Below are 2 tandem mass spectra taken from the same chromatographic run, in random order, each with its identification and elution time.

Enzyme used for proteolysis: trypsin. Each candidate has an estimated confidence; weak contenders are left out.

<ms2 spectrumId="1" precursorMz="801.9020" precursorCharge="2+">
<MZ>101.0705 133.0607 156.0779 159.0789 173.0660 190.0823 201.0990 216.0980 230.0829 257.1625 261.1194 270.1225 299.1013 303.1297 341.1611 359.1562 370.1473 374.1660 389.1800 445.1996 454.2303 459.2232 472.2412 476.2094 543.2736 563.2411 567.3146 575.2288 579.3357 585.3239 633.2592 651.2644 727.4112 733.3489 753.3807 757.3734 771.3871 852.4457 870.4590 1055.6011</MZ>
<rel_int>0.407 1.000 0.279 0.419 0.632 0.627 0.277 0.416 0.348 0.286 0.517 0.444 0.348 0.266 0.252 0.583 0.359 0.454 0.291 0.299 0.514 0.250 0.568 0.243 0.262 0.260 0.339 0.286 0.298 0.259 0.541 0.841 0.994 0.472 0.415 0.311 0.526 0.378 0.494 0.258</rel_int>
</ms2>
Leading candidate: GTEALLDAVVASSQAGN [very strong]
Ions assigned: 101.0705 [immonium Q], 133.0607 [y1], 159.0789 [b2], 190.0823 [y2], 216.0980 [internal SQ], 261.1194 [y3], 303.1297 [internal SSQ], 359.1562 [b4], 374.1660 [internal ASSQ], 389.1800 [y4], 454.2303 [b5-H2O], 472.2412 [b5], 476.2094 [y5], 563.2411 [y6], 567.3146 [b6-H2O], 585.3239 [b6], 733.3489 [y8], 753.3807 [b8-H2O], 771.3871 [b8], 852.4457 [b9-H2O], 870.4590 [b9]
tR = 60.4 min

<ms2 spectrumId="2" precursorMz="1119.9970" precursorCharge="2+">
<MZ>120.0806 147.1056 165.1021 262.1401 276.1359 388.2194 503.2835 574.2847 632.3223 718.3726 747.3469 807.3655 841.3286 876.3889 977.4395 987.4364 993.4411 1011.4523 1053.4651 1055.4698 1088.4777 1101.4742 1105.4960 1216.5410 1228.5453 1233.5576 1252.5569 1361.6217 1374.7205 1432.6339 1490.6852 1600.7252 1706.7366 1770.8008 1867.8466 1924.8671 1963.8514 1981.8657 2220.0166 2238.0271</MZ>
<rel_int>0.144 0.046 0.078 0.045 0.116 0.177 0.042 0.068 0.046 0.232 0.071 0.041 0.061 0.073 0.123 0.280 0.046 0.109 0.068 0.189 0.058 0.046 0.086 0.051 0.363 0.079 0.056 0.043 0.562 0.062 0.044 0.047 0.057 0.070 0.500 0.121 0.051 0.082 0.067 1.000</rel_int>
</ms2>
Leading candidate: EKFQSEEQQQTEDELQDK [very strong]
Ions assigned: 120.0806 [immonium F], 262.1401 [y2], 503.2835 [y4], 632.3223 [y5], 747.3469 [y6], 876.3889 [y7], 977.4395 [y8], 1055.4698 [y17++], 1088.4777 [y9-NH3], 1105.4960 [y9], 1216.5410 [y10-NH3], 1233.5576 [y10], 1361.6217 [y11], 1490.6852 [y12], 1706.7366 [y14], 1963.8514 [y16-H2O], 1981.8657 [y16]
tR = 10.3 min